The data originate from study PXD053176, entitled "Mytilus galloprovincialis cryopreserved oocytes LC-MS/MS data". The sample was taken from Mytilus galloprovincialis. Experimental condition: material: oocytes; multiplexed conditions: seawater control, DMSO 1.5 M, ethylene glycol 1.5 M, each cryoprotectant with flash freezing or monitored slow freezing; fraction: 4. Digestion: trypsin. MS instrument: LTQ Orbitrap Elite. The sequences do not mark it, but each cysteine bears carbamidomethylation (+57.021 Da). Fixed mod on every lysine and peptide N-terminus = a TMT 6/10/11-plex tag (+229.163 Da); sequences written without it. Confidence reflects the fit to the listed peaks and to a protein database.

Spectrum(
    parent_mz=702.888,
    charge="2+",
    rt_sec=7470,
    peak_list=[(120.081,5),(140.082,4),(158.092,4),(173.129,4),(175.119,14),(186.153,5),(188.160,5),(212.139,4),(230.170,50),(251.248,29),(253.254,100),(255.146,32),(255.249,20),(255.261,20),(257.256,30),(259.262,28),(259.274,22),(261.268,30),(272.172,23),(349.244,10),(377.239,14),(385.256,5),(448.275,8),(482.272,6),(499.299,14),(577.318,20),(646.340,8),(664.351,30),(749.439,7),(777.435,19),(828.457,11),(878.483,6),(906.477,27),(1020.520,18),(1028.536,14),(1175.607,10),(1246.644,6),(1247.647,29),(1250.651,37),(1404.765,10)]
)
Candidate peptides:
#1 FAESLENLPR (very high, 99%)
Monoisotopic mass: 1403.7612 Da; Bond coverage: 9 of 9; Protein: T-complex protein 1 subunit theta (MGAL_10B079740, A0A8B6CDY5); Residues: 441-450; Species: Mytilus galloprovincialis; Observed mass: 1403.761 Da; Order not shown by the fragments: none
Identified fragments: 175.12 y1+ | 272.17 y2+ | 385.26 y3+ | 499.30 y4+ | 828.46 y7+ | 1028.54 y9+ | 377.24 b1+ | 448.28 b2+ | 577.32 b3+ | 664.35 b4+ | 777.44 b5+ | 906.48 b6+ | 1020.52 b7+ | 158.09 y1-NH3+ | 255.15 y2-NH3+ | 482.27 y4-NH3+ | 646.34 b4-H2O+ | 349.24 a1+ | 749.44 a5+ | 878.48 a6+ | 1404.77 parent+ | 120.08 F immonium | 230.17 cleaved tag